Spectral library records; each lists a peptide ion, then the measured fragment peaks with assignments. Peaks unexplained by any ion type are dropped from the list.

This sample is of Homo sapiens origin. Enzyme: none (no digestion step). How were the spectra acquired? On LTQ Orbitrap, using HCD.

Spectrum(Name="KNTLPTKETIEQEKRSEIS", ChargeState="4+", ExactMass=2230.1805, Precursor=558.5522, mz_array=[187.143, 215.138, 216.097, 219.133, 226.117, 230.148, 243.145, 327.201, 360.204, 439.266, 440.248, 456.759, 457.276, 488.755, 507.282, 526.273, 544.273, 553.275, 554.048, 554.295, 554.545, 591.307, 592.308, 609.818, 630.001, 637.365, 638.354, 655.378, 660.341, 663.685, 670.376, 671.690, 701.700, 709.385, 715.856, 719.405, 724.862, 788.909, 830.427, 839.436, 848.443, 878.962, 887.960, 976.503, 1105.543], intensity_array=[126, 88, 150, 58, 102, 54, 58, 128, 81, 77, 105, 52, 287, 62, 57, 69, 63, 63, 307, 999, 804, 86, 275, 98, 77, 94, 48, 139, 367, 68, 74, 258, 347, 98, 122, 93, 661, 208, 60, 94, 119, 54, 534, 85, 71], label=["internal TL-CO", "internal TL", "internal NT", "y2", "b2-NH3", "internal TK", "b2", "internal PTK", "y6(2+)", "b4-H2O", "b4-NH3", "b8(2+)", "b4", "y8(2+)", "b9(2+)", "y13(3+)", "y9-H2O(2+)", "y9(2+)", "prec-H2O(4+)", "prec-NH3(4+)", "prec-NH3(4+) iso1", "y5", "y15(3+)", "y10(2+)", "y16(3+)", "b6-H2O", "b6-NH3", "b6", "y11(2+)", "y17(3+)", "internal PTKETI", "b17(3+)", "y18(3+)", "b18(3+)", "y12-H2O(2+)", "y6", "y12(2+)", "y13(2+)", "y7-H2O", "y14(2+)", "y7", "y15-H2O(2+)", "y15(2+)", "y8", "y9"])
Posterior probability: 0.99

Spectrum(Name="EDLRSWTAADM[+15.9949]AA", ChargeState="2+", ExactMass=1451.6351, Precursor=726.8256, mz_array=[143.081, 155.081, 159.091, 161.091, 173.091, 187.070, 191.084, 217.081, 219.079, 229.117, 244.128, 245.076, 258.107, 263.068, 308.126, 334.105, 359.155, 405.142, 423.152, 444.712, 471.225, 476.180, 480.230, 494.190, 514.261, 515.749, 601.293, 637.776, 646.781, 694.824, 759.372, 769.359, 787.368, 860.426, 870.405, 888.418, 931.464, 941.443, 959.454, 1002.498, 1012.483, 1030.492, 1127.505, 1145.517, 1228.559, 1292.546], intensity_array=[59, 63, 75, 212, 74, 55, 123, 52, 125, 61, 98, 94, 217, 596, 217, 593, 180, 285, 126, 57, 93, 58, 109, 49, 165, 81, 74, 51, 70, 543, 130, 128, 290, 78, 309, 428, 166, 237, 668, 210, 113, 659, 165, 999, 71, 133], label=["y2-H2O", "internal TA-H2O", "immonium W", "y2", "internal TA", "internal AD", "internal M[+15.9949]A-CO", "a2", "internal M[+15.9949]A", "internal DL", "y3-CH4SO", "b2", "internal AAD", "internal DM[+15.9949]", "y3", "internal ADM[+15.9949]", "y4-CH4SO", "y4-H2O", "y4", "b7(2+)", "b8-H2O(2+)", "y5-H2O", "b8(2+)", "y5", "b4", "b9(2+)", "b5", "b11-H2O(2+)", "b11(2+)", "prec-CH4SO(2+)", "a6", "b6-H2O", "b6", "a7", "b7-H2O", "b7", "a8", "b8-H2O", "b8", "a9", "b9-H2O", "b9", "b10-H2O", "b10", "b11-CH4SO", "b11"])
Posterior probability: 0.99